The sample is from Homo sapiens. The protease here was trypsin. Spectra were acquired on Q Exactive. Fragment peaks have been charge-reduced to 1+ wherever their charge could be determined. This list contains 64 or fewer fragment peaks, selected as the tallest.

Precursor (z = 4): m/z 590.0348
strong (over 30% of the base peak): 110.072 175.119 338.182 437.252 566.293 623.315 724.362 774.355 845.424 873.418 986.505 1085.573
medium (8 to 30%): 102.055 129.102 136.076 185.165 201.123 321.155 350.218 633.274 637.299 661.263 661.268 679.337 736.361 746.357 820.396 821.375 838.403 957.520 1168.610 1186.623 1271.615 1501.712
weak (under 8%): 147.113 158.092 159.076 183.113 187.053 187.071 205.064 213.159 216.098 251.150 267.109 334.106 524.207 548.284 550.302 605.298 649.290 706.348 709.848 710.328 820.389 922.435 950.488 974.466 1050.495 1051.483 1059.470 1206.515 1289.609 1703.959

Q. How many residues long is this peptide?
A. It contains 21 residues.

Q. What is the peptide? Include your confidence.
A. VLHEAEGHIVTCETNTGEVYR
Probability correct: 99%

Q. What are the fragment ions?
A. {"102.055": "imm E", "110.072": "imm H", "136.076": "imm Y", "158.092": "y1-NH3", "159.076": "internal TG", "175.119": "y1", "183.113": "internal VT-H2O", "185.165": "a2", "187.053": "internal TC-H2O", "187.071": "internal EG", "201.123": "internal VT", "205.064": "internal TC", "213.159": "b2", "216.098": "internal TN", "251.150": "internal LH", "267.109": "internal HE", "321.155": "y2-NH3", "334.106": "internal TCE", "338.182": "y2", "350.218": "b3", "437.252": "y3", "548.284": "y4-H2O", "550.302": "b5", "566.293": "y4", "605.298": "y5-H2O", "623.315": "y5", "679.337": "b6", "706.348": "y6-H2O", "724.362": "y6", "736.361": "b7", "820.396": "y7-H2O", "821.375": "y7-NH3", "838.403": "y7", "845.424": "a8", "873.418": "b8", "986.505": "b9", "1085.573": "b10", "1168.610": "b11-H2O", "1186.623": "b11", "1271.615": "b12-H2O", "1501.712": "b14-H2O"}

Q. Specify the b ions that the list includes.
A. b2, b3, b5, b6, b7, b8, b9, b10 and b11.

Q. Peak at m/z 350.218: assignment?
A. m/z: 350.218 | Ion: b3 | Description: the first 3 residues (VLH), charge 1+